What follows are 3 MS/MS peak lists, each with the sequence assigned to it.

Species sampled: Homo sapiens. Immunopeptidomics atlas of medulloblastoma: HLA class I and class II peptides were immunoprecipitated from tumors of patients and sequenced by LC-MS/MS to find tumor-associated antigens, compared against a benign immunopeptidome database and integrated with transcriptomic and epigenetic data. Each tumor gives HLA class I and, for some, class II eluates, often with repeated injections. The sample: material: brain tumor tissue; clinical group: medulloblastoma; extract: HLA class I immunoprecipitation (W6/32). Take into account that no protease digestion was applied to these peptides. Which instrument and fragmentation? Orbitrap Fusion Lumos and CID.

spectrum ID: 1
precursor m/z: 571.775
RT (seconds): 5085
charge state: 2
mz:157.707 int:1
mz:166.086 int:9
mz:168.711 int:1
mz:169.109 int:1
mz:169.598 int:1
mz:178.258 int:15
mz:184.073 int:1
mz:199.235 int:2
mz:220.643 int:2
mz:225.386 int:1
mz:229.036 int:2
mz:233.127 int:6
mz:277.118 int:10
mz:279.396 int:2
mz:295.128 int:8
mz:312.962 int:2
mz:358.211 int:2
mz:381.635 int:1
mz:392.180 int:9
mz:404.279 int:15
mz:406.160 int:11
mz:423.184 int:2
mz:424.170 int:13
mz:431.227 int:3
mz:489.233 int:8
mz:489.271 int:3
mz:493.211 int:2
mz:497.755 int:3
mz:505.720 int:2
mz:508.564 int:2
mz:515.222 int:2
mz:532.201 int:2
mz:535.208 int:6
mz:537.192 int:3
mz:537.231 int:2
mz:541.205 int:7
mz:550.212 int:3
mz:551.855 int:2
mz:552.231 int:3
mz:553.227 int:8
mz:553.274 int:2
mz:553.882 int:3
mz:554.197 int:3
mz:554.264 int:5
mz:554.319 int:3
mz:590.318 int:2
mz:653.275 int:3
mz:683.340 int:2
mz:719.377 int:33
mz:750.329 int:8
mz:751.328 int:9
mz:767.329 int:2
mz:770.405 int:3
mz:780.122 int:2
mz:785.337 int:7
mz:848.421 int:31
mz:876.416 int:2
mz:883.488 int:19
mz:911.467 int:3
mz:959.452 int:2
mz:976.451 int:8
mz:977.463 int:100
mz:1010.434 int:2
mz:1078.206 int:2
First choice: FPLM[Oxidation]TIEEF
Assignment confidence: 99%
PTMs: oxidation on M4; Theoretical neutral mass: 1141.5365 Da
Fragment matches:
y1+	166.09
y2-H2O+	277.12
y2+	295.13
b3+	358.21
y3-H2O+	406.16
y3+	424.17
b6+	719.38
y6-H2O+	767.33
y6+	785.34
b7+	848.42
b8-H2O+	959.45
b8+	977.46
Probably co-isolated: PYLDKFFTL (2+, m/z 572.31): b4+ 489.23, y6+ 770.41, y7+ 883.49, b7+ 911.47

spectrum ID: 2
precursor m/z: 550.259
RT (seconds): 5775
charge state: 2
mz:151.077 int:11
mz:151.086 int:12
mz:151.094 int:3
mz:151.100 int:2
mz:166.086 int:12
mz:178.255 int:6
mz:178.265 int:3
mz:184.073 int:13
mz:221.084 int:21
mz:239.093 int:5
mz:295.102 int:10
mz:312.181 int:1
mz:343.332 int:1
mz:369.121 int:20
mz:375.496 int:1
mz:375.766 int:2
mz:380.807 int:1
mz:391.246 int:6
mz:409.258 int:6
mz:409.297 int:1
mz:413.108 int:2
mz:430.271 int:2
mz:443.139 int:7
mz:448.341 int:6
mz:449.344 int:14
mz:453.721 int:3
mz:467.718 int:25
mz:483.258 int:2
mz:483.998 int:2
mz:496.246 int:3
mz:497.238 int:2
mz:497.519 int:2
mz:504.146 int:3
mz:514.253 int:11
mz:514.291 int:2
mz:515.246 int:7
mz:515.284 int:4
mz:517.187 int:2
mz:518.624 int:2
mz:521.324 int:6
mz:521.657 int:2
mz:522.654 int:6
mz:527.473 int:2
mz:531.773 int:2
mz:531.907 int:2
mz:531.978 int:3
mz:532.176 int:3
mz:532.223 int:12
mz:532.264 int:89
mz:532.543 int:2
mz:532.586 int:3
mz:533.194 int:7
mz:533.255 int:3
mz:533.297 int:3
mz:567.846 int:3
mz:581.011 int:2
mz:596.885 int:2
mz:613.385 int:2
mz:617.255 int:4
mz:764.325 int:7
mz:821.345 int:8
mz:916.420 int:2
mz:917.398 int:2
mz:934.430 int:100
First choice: QPDEFFGIF
Assignment confidence: 95%
PTMs: none; Theoretical neutral mass: 1098.5022 Da
Fragment matches:
y1+	166.09
y4+	483.26
b5+	617.26
b6+	764.33
b7+	821.35
b8-H2O+	916.42
b8-NH3+	917.40
b8+	934.43

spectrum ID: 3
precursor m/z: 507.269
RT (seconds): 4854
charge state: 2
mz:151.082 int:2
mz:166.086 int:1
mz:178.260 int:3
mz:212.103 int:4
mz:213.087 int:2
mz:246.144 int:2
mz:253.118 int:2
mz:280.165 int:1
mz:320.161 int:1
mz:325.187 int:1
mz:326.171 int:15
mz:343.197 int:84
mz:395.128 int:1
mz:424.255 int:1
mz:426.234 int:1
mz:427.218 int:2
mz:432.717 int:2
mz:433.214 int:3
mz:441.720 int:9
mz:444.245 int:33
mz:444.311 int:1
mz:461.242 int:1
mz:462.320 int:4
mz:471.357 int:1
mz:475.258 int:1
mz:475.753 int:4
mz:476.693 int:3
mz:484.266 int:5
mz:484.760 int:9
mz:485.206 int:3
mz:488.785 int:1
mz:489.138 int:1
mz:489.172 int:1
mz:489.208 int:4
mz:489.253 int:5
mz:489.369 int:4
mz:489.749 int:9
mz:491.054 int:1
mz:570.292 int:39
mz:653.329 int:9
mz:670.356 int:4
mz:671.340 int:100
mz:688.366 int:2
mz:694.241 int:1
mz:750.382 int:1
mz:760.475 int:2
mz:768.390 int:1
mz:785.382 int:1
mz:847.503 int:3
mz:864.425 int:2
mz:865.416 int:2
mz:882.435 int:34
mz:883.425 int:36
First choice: LPDPFTPNL
Assignment confidence: 95%
PTMs: none; Theoretical neutral mass: 1012.5229 Da; Species: Homo sapiens
Fragment matches:
int. PN	212.10
int. PD	213.09
y2+	246.14
y3-H2O+	325.19
b3+	326.17
y3+	343.20
y4-H2O+	426.23
y4-NH3+	427.22
y4+	444.25
b5+	570.29
b6-H2O+	653.33
y6-H2O+	670.36
b6+	671.34
y6+	688.37
b7-H2O+	750.38
b7+	768.39
y7-H2O+	785.38
b8-H2O+	864.43
b8-NH3+	865.42
b8+	882.44
y8-NH3+	883.43